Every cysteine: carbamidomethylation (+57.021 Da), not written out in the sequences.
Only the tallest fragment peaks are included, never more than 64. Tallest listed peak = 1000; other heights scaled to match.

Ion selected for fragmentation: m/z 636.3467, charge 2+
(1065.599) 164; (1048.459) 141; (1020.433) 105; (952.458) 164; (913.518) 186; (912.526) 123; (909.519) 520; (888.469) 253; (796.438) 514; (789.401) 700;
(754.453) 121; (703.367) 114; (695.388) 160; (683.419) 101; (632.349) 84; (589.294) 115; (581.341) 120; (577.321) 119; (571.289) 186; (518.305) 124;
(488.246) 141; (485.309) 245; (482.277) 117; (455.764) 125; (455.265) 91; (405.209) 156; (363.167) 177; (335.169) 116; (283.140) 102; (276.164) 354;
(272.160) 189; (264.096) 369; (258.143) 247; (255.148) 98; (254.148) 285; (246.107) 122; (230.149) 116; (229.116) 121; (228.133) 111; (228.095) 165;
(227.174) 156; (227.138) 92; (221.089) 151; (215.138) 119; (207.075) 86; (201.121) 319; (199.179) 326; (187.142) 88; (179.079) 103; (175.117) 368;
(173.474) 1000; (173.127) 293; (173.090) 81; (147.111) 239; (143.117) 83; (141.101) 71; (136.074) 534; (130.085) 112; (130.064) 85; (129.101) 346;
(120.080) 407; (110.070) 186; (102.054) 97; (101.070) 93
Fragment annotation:
- y1+ +R, 175.117
- y4+ +HVA, 482.277
- y5+ +V, 581.341
- y6+ +N, 695.388
- y7+ +T, 796.438
- y8+ +I, 909.519
- y8++, 455.265
- y10+ +GV, 1065.599
- b1+ +(+43.01)-Y, 207.075
- b2+ +G, 264.096
- b3+ +V, 363.167
- a1+, 179.079
- a3+, 335.169
- immonium H, 110.070
- immonium Y, 136.074
Best hit: (+43.01)-YGVITNVHVAR
How sure: 85%
Mods: carbamylation on the N-terminus | Elemental formula: C56H90N18O16 | Precursor mass error: +0.5 ppm | Share of listed intensity explained: 28% | Cleavages seen: 8 of 10 | Taxon: Labeo rohita | Measured neutral mass: 1270.679 Da

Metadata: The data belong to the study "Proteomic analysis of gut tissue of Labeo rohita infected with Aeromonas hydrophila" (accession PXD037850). Material from Labeo rohita was analysed. Recorded for this sample: material: intestine tissue; treatment: vehicle (PBS injection); time: 48 hours post infection. Enzyme: trypsin. The instrument in this experiment was Orbitrap Fusion; ions were fragmented by HCD.